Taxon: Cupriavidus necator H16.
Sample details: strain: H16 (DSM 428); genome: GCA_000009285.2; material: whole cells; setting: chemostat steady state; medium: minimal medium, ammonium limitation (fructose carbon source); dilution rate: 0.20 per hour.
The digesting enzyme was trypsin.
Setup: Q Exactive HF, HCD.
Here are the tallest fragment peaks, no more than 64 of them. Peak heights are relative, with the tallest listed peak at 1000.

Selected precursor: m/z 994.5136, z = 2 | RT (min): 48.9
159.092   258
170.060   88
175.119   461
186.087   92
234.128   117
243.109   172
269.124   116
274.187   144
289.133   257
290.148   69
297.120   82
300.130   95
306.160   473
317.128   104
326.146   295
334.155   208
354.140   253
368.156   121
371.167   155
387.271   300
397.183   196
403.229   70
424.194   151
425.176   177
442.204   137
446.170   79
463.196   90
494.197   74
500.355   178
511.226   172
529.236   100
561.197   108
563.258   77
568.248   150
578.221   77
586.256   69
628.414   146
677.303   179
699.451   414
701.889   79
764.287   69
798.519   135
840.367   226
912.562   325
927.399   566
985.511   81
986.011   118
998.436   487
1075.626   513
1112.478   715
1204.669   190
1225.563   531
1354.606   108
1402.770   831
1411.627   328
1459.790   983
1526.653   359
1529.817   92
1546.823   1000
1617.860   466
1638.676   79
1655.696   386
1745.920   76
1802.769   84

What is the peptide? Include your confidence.
GGQGAASGPTEYNVAQILVR 99%

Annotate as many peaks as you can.
175.119: y_1, 274.187: y_2, 387.271: y_3, 500.355: y_4, 628.414: y_5, 699.451: y_6, 798.519: y_7, 912.562: y_8, 1075.626: y_9, 1204.669: y_10, 1402.770: y_12, 701.889: y_12^2+, 1459.790: y_13, 1546.823: y_14, 1617.860: y_15, 1745.920: y_17, 243.109: b_3, 300.130: b_4, 371.167: b_5, 442.204: b_6, 529.236: b_7, 586.256: b_8, 354.140: b_5-NH3, 424.194: b_6-H2O, 425.176: b_6-NH3, 511.226: b_7-H2O, 568.248: b_8-H2O, 985.511: precursor-H2O^2+, 186.087: int GQ, 986.011: precursor-H2O^2+ isotope

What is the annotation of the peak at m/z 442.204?
The peak at m/z 442.204 is the ion b_6, which here means the first 6 residues (GGQGAA), charge 1+.

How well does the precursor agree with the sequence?
The theoretical m/z is 994.5134, which gives an error of +0.2 ppm.

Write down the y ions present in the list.
y1, y2, y3, y4, y5, y6, y7, y8, y9, y10, y12, y13, y14, y15 and y17.